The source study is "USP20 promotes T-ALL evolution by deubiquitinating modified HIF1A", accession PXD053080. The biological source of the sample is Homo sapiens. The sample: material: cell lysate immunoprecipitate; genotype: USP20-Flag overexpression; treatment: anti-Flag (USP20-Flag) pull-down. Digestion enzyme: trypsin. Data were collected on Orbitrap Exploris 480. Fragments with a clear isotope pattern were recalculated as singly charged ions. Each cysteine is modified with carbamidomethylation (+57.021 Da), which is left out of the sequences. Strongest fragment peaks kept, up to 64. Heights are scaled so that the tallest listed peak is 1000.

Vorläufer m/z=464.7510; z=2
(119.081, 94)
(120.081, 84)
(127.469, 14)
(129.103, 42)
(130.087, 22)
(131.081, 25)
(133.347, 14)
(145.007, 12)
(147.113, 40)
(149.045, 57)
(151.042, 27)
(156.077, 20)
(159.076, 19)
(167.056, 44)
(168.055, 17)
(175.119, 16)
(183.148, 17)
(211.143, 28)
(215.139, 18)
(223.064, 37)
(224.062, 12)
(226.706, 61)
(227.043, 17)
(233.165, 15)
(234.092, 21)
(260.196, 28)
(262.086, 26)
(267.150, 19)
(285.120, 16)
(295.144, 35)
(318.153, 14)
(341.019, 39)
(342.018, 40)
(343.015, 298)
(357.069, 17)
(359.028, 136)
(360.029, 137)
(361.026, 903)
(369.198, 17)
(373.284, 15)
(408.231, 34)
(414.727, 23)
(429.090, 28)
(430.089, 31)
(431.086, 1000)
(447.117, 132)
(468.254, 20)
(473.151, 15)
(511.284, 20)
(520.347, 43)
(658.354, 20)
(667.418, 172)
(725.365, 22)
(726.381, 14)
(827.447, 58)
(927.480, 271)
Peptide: TCFFLLK (highly likely, 90%)
PTMs: only the fixed ones; Molecular formula: C45H69N9O10S; Mass error: -1.5 ppm; Matched intensity: 13%; Backbone bonds with an ion: 6 of 6; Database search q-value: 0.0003; Protein: E3 ubiquitin-protein ligase HERC2 (HERC2, O95714); Measured neutral mass: 927.487 Da; Cleavage: one end was not made by the enzyme
What each peak is: 667.418 y5+ | 120.081 imm F | 827.447 y6+ | 520.347 y4+ | 129.103 y1-H2O+ | 147.113 y1+ | 260.196 y2+ | 262.086 b2+ | 130.087 y1-NH3+ | 234.092 a2+ | 373.284 y3+